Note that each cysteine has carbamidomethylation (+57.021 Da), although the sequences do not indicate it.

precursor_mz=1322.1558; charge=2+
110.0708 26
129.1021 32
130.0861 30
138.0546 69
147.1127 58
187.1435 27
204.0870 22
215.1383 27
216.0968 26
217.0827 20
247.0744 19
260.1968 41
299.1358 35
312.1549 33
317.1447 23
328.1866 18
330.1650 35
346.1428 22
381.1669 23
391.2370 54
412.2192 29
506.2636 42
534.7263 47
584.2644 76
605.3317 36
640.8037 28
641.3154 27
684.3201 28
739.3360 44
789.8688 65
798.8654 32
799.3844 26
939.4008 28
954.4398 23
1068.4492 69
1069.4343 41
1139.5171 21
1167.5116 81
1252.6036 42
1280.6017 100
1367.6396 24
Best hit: WGHSRDAEEVISQTIDTIVDMIK
Confidence in the match: near certain, 99%
Competing matches: none
Error: -1.5 ppm
Share of listed intensity explained: 75%
Backbone bonds with an ion: 12 of 22
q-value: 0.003
Protein: Collagen alpha-1(VI) chain (Col6a1, Q04857)
Neutral mass: 2642.297 Da
Termini: one end was not made by the enzyme
Order not shown by the fragments: W1-H3, S4-E8, Q13-T14, I15-I18
Peak annotations: 147.1127 [y1], 260.1968 [y2], 391.2370 [y3], 506.2636 [y4], 605.3317 [y5], 381.1669 [b3], 939.4008 [b8], 1068.4492 [b9], 1167.5116 [b10], 1280.6017 [b11], 640.8037 [b11++], 1367.6396 [b12], 684.3201 [b12++], 798.8654 [b14++], 129.1021 [y1-H2O], 130.0861 [y1-NH3], 789.8688 [b14-H2O++], 954.4398 [b17-H2O++], 1139.5171 [a10], 1252.6036 [a11], 187.1435 [internal-TI-CO], 215.1383 [internal-TI], 216.0968 [internal-SQ], 217.0827 [internal-DT], 247.0744 [internal-DM], 299.1358 [internal-SQT-H2O], 312.1549 [internal-TID-H2O], 317.1447 [internal-SQT], 328.1866 [internal-IVD], 330.1650 [internal-TID], 346.1428 [internal-VDM], 110.0708 [immonium H]

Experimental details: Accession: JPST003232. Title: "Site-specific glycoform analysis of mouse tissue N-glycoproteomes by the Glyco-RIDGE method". The biological source of the sample is Mus musculus. Sample details: material: stomach. The peptides come from proteins digested with trypsin. Instrument of acquisition: LTQ Orbitrap Velos.